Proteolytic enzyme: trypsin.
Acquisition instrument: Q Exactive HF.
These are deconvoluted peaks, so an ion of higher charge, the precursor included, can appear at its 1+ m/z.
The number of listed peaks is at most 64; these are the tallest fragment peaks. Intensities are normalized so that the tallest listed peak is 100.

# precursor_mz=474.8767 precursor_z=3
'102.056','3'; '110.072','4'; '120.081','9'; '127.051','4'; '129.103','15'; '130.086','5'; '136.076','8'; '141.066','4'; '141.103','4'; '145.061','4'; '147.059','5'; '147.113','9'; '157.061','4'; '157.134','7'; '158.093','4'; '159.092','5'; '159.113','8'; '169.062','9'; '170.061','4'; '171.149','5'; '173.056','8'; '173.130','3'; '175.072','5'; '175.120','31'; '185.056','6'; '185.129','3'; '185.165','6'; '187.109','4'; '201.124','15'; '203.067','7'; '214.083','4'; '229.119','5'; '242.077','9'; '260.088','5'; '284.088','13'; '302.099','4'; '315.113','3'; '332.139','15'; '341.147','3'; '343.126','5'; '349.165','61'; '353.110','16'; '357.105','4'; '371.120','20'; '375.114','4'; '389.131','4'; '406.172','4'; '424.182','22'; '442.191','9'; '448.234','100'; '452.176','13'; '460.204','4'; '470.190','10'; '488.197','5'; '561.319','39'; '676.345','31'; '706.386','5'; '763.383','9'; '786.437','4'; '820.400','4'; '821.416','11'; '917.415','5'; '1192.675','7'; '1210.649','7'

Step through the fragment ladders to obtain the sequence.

The precursor is at m/z 474.8767, its charge is 3+, and its neutral mass is 1421.608 Da.

y ions, from the C-terminus, starting at water plus a proton (19.018):
y1 175.120: +156.102 = R
y? 349.165: +174.045 = tentatively S + S
y? 448.234: +99.069 = V
y? 561.319: +113.085 = L/I
y? 676.345: +115.026 = D
y? 763.383: +87.038 = S
y? 820.400: +57.017 = G
From the last y ion up to MH+: 602.22 = a gap of unknown composition

Stepping through the b ions from the N-terminus, beginning from a proton (1.007):
b? 302.099: +301.092 = a gap (could be D + W, in either order)
b? 389.131: +87.032 = S
b? 488.197: +99.066 = V

b 488.197 plus y 820.400 differs from the neutral mass plus two protons by 115.03 = D

Combined: (301.092 Da)SVDGSDLV(174.045 Da)R. These steps give only the mass of each gap. I and L are not distinguished.

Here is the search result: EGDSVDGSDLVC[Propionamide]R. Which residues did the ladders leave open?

EGD weighs 301.091, for the gap of 301.092.
C[Propionamide] weighs 174.046, for the gap of 174.045.
Peptide mass: 1421.609 Da (calculated).

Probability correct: 0.90
Fragment assignments: 175.12 y1, 349.17 y2, 448.23 y3, 561.32 y4, 676.35 y5, 763.38 y6, 820.40 y7, 302.10 b3, 389.13 b4, 488.20 b5, 158.09 y1-NH3, 332.14 y2-NH3, 917.42 y8-H2O, 169.06 b2-H2O, 284.09 b3-H2O, 371.12 b4-H2O, 470.19 b5-H2O, 102.06 a1, 460.20 a5, 127.05 GS-H2O internal, 145.06 GS internal, 159.11 SV-CO internal, 173.06 GD internal, 175.07 DS-CO internal, 185.06 DS-H2O internal, 187.11 SV internal, 201.12 DL-CO internal, 203.07 DS internal, 229.12 DL internal, 242.08 GDS-H2O internal, 260.09 GDS internal, 375.11 DGSD internal